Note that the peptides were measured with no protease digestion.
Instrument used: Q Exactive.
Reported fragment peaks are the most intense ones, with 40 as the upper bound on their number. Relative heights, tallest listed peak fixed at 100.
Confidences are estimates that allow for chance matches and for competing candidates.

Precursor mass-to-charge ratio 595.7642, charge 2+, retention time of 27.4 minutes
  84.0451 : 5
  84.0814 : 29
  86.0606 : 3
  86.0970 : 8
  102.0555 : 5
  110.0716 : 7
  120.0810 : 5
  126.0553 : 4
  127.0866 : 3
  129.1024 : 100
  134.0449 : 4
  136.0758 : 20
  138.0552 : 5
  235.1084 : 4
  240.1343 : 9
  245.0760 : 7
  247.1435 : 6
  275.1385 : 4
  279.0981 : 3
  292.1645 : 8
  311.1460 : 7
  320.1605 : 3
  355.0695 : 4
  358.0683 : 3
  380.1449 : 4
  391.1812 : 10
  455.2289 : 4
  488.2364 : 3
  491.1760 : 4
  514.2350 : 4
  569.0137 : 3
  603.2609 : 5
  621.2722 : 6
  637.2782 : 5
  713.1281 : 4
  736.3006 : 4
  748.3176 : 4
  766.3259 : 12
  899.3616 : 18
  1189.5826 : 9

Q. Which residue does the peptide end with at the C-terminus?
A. Aspartate (D)

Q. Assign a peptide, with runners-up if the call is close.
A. YKYDTEKED
Chance of being right: 99%

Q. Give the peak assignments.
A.
immonium E-H2O: 84.0451
immonium K-NH3: 84.0814
immonium E: 102.0555
y1: 134.0449
immonium Y: 136.0758
y2-H2O: 245.0760
b2-NH3: 275.1385
b2: 292.1645
YDT internal: 380.1449
y3: 391.1812
b3: 455.2289
TEKE internal: 488.2364
y8++: 514.2350
y5-H2O: 603.2609
y5: 621.2722
y6: 736.3006
y7: 899.3616

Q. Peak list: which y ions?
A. y1, y3, y5, y6, y7 and y8.